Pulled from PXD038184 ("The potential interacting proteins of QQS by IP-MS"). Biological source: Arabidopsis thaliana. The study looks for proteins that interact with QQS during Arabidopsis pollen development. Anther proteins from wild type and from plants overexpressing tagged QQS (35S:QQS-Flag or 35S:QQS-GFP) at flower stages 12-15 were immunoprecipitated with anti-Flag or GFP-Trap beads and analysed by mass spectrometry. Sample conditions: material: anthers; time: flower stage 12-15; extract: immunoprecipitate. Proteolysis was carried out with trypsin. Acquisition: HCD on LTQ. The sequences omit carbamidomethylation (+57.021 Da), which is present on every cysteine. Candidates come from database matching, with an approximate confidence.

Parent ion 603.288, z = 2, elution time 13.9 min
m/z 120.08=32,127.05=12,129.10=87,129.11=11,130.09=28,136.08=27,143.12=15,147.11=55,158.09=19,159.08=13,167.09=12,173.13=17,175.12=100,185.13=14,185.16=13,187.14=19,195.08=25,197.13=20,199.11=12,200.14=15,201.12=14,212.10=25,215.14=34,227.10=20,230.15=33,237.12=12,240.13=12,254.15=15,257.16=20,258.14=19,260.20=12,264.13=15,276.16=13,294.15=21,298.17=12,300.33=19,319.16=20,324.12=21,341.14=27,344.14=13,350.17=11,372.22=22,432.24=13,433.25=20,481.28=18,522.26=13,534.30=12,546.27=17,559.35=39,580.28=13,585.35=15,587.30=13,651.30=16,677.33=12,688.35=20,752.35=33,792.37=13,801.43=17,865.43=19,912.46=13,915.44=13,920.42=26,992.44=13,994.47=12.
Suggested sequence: NPELTEEVM[+15.9949]K (secure, 99%)
PTMs: oxidation on M9
Molecular formula: C50H84N12O20S
Calculated mass: 1204.5646 Da
Backbone bonds with an ion: 8 of 9
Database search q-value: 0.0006
Stretches of unproven order: E7-V8
Fragment assignments:
m/z 120.08=32 n/a,127.05=12 n/a,129.10=87 y1-18,129.11=11 n/a,130.09=28 y1-17,136.08=27 n/a,143.12=15 n/a,147.11=55 y1,158.09=19 n/a,159.08=13 n/a,167.09=12 n/a,173.13=17 n/a,175.12=100 n/a,185.13=14 n/a,185.16=13 n/a,187.14=19 n/a,195.08=25 b2-17,197.13=20 n/a,199.11=12 n/a,200.14=15 n/a,201.12=14 n/a,212.10=25 b2,215.14=34 n/a,227.10=20 n/a,230.15=33 y2-64,237.12=12 n/a,240.13=12 n/a,254.15=15 n/a,257.16=20 n/a,258.14=19 n/a,260.20=12 n/a,264.13=15 n/a,276.16=13 n/a,294.15=21 y2,298.17=12 n/a,300.33=19 n/a,319.16=20 n/a,324.12=21 b3-17,341.14=27 b3,344.14=13 n/a,350.17=11 n/a,372.22=22 n/a,432.24=13 n/a,433.25=20 n/a,481.28=18 n/a,522.26=13 y4,534.30=12 n/a,546.27=17 y9(2+),559.35=39 n/a,580.28=13 n/a,585.35=15 n/a,587.30=13 y5-64,651.30=16 y5,677.33=12 n/a,688.35=20 y6-64,752.35=33 y6,792.37=13 n/a,801.43=17 n/a,865.43=19 y7,912.46=13 n/a,915.44=13 n/a,920.42=26 n/a,992.44=13 n/a,994.47=12 y8.